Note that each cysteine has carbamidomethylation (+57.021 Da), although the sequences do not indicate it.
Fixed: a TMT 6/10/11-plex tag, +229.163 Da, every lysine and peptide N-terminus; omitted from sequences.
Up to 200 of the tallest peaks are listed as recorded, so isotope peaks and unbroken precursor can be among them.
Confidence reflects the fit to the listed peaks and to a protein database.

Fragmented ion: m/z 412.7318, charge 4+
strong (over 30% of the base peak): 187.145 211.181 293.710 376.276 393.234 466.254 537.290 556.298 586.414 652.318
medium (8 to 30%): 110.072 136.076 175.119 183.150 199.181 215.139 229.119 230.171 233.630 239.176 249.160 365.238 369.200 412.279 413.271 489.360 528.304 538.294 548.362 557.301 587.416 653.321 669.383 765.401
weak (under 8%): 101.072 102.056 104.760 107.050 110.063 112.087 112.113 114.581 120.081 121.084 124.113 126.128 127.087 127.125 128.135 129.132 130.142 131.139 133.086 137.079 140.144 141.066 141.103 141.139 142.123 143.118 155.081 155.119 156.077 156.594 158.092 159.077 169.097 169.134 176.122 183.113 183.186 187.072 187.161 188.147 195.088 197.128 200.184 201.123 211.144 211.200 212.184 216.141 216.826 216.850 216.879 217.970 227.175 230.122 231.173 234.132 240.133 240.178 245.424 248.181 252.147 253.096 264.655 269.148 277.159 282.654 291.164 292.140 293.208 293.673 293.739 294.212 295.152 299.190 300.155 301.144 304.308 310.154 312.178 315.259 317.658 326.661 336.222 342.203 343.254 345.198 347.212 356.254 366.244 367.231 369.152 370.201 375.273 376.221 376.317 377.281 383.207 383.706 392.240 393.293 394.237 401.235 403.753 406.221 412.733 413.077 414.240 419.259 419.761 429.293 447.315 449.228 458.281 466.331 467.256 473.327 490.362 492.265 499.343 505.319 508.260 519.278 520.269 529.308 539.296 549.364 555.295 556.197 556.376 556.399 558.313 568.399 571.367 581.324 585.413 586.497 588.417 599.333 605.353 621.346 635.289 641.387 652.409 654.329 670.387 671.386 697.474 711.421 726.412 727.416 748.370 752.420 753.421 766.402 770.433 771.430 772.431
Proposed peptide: YYITIIDAPGHR [confident]
PTMs: only the fixed ones
Chemical formula: C74[13C]4H119N18[15N]O20
Precursor mass error: -0.1 ppm
Backbone bonds with an ion: 11 of 11
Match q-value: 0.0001
Observed mass: 1646.898 Da
Stretches of unproven order: none
Matched peaks: 175.119 y1 | 312.178 y2 | 156.594 y2++ | 369.200 y3 | 466.254 y4 | 233.630 y4++ | 537.290 y5 | 269.148 y5++ | 652.318 y6 | 326.661 y6++ | 765.401 y7 | 383.207 y7++ | 393.234 b1 | 556.298 b2 | 669.383 b3 | 770.433 b4 | 158.092 y1-NH3 | 295.152 y2-NH3 | 449.228 y4-NH3 | 520.269 y5-NH3 | 635.289 y6-NH3 | 317.658 y6-H2O++ | 748.370 y7-NH3 | 752.420 b4-H2O | 365.238 a1 | 528.304 a2 | 641.387 a3 | 412.733 parent++++ | 292.140 int PGH | 300.155 int IDA | 342.203 int IID | 110.072 H immonium | 112.087 R-NH3 immonium | 136.076 Y immonium | 230.171 intact tag | 126.128 tag reporter | 127.125 tag reporter | 128.135 tag reporter | 129.132 tag reporter | 130.142 tag reporter | 131.139 tag reporter | 137.079 Y immonium isotope | 176.122 y1 isotope | 231.173 intact tag isotope | 234.132 y4++ isotope | 366.244 a1 isotope | 370.201 y3 isotope | 383.706 y7++ isotope | 394.237 b1 isotope | 467.256 y4 isotope | 529.308 a2 isotope | 538.294 y5 isotope | 539.296 y5 2nd isotope | 557.301 b2 isotope | 653.321 y6 isotope | 654.329 y6 2nd isotope | 670.387 b3 isotope | 671.386 b3 2nd isotope | 753.421 b4-H2O isotope | 766.402 y7 isotope | 771.430 b4 isotope | 772.431 b4 2nd isotope

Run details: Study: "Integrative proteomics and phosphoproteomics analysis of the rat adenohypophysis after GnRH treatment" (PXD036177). Origin (species): Rattus norvegicus. The sample: material: adenohypophysis; multiplexed conditions: negative control and GnRH (gonadorelin) treated. Peptides were produced with trypsin as the protease. The instrument was Q Exactive HF, and the fragmentation method was HCD.